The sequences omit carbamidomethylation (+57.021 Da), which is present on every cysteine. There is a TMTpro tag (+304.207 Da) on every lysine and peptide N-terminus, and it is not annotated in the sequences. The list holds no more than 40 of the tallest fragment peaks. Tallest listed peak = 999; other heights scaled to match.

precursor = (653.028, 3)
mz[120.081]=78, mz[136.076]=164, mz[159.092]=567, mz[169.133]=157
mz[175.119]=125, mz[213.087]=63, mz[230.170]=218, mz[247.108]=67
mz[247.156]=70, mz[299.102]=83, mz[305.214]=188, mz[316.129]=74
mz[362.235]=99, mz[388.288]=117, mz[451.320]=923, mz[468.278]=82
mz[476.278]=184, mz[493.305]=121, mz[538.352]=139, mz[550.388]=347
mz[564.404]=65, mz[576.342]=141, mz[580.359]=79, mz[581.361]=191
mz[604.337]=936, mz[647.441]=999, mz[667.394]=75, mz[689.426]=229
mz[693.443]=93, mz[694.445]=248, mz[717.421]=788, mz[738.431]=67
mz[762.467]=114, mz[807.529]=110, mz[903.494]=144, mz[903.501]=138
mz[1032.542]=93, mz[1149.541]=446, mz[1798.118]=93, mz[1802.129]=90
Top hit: GNQLWEYDPVK
Probability correct: 0.99
Alternative assignments: none in contention
Explained intensity: 67%
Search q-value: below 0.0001
Order taken from the database: none
Assigned peaks: Imm-Y at 136.076, Imm-W at 159.092, int DP at 213.087, tag ion at 305.214, int WE at 316.129, b1 at 362.235, y1 at 451.320, b2 at 476.278, y2 at 550.388, a3 at 576.342, b3 at 604.337, y3 at 647.441, a4 at 689.426, b4 at 717.421, y4 at 762.467, b5 at 903.501, b6 at 1032.542
Further peaks fit a co-eluting peptide: YLILNATQAESK (3+, m/z 653.72): y2 at 538.352, b2 at 581.361, y3 at 667.394, b3 at 694.445, y4 at 738.431, b4 at 807.529

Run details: Organism: Mus musculus. Conditions of this sample: material: chondrocytes; extract: total protein (unenriched); fraction: 05. Protein digestion was performed with trypsin. Mass spectrometer used: Orbitrap Fusion Lumos.